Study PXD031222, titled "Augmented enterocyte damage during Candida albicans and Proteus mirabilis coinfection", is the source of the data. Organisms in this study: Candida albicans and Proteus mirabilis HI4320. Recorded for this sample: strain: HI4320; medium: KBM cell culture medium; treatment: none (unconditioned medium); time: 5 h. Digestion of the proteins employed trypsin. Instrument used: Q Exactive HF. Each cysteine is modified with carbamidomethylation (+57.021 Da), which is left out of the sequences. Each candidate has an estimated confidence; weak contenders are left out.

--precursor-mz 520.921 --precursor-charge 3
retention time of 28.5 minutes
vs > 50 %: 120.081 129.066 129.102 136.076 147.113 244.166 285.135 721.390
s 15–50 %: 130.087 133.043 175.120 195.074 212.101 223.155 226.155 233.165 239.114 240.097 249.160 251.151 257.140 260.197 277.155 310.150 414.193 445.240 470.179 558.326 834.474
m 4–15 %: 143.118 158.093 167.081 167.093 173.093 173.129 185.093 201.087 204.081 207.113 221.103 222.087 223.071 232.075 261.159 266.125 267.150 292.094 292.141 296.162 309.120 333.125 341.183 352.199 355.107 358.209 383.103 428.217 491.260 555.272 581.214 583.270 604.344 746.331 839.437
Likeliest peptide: EQCATHIYLSNPK, probability 0.99
Modified residues: only the fixed ones
Monoisotopic mass: 1559.7402 Da
Backbone bonds with an ion: 7 of 12
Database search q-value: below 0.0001
Organism: Proteus mirabilis
Order not fixed by the main ion series: E1-H6
Peak annotations:
244.17  y2
136.08  immonium Y
129.10  y1-H2O
147.11  y1
721.39  y6
130.09  y1-NH3
240.10  b2-H2O
133.04  immonium C(cam)
445.24  y4
834.47  y7
558.33  y5
226.16  y2-H2O
310.15  int(ATH)
470.18  int(CATH)
341.18  y3-NH3
352.20  int(THI)
358.21  y3
428.22  y4-NH3
292.14  int(ATH-H2O)
333.13  int(CAT)